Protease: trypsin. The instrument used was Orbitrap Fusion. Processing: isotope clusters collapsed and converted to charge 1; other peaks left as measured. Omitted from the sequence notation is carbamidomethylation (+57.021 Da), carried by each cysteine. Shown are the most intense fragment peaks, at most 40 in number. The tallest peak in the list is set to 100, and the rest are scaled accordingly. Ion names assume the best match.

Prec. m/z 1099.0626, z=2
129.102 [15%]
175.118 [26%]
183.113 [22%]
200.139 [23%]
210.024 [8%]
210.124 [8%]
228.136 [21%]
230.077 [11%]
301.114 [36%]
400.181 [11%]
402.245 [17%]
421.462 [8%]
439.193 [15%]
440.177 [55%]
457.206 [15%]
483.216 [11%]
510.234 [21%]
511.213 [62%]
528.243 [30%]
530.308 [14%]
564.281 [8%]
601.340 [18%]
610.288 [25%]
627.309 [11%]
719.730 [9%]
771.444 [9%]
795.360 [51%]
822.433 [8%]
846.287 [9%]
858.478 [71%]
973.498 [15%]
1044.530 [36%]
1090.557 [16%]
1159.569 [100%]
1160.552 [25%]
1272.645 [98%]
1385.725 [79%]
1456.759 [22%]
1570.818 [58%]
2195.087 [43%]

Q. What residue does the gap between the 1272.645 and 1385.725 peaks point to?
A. A gap of 113.080 fits leucine or isoleucine (L/I), residue mass 113.084.

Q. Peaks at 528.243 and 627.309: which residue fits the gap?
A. Observed 99.066, residue mass 99.068, matched to valine (V).

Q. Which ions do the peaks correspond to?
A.
y11 1159.569
y12 1272.645
y13 1385.725
y8 858.478
b5-NH3 511.213
y15 1570.818
b4-NH3 440.177
b8-NH3 795.360
int NDA 301.114
y10 1044.530
b5 528.243
y1 175.118
b6-NH3 610.288
a2 200.139
y14 1456.759
b5-H2O 510.234
b2 228.136
y5 601.340
y3 402.245
prec-NH3++ 1090.557
b4-H2O 439.193
y9 973.498
b4 457.206
y4 530.308
int ND 230.077
int VNDA 400.181
b6 627.309
y7 771.444
b2-H2O 210.124

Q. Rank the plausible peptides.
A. QVNDAVNALIDADSGLAQQVR - almost certain, 99%

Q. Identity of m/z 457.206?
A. m/z 457.206 is identified as b4, representing the first 4 residues (QVND), charge 1+.